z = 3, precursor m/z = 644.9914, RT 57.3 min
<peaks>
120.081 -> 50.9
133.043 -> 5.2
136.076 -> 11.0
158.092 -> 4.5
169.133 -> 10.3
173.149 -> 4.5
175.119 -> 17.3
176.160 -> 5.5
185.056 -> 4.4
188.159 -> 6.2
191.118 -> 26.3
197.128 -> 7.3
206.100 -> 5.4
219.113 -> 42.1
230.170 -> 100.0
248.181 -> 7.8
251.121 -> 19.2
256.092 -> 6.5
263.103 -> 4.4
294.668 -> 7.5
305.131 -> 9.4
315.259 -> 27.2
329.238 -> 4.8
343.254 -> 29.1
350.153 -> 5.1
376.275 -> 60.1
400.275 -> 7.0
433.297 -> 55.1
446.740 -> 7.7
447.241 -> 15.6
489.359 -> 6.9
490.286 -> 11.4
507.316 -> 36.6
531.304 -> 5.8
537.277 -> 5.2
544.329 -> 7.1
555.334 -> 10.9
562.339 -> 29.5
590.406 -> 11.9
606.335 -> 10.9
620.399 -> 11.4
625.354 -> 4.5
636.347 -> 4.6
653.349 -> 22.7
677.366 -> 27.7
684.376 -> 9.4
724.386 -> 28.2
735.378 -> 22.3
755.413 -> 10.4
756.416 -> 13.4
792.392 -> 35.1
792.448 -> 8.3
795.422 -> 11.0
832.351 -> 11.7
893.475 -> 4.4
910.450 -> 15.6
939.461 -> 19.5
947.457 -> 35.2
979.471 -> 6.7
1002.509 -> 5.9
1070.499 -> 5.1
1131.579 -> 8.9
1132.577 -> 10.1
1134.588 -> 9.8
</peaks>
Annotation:
| m/z | ion |
|---|---|
| 133.043 | imm(C(cam)) |
| 136.076 | imm(Y) |
| 230.170 | whole tag |
| 376.275 | y1 |
| 490.286 | b2 |
| 507.316 | y2 |
| 620.399 | y3 |
| 625.354 | a3 |
| 653.349 | b3 |
| 724.386 | b4 |
| 792.448 | y5 |
| 795.422 | b5 |
| 910.450 | b6 |
Interpretation: [TMT6plex]-PYYAADC[Carbamidomethyl]AGDLMK[TMT6plex] (confident, 99%)
Chemical formula: C80[13C]8H135N17[15N]2O25S2
Calculated mass: 1931.9527 Da
Share of listed intensity explained: 31%
Bond coverage: 9 of 12
From protein: Hemocyanin type 1 (A0A7R6RYX0)
Measured neutral mass: 1931.952 Da
Residues the ladder does not order: P1-Y2, C7-A8, G9-D10

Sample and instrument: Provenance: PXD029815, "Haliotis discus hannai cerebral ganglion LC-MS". The sample under study is from Haliotis discus hannai. Conditions of this sample: run type: fraction series; material: cerebral ganglion; time of day: 00:00 (group D) and 12:00 (group L) mixed in TMT set. Protease: trypsin. Instrument: LTQ FT, HCD.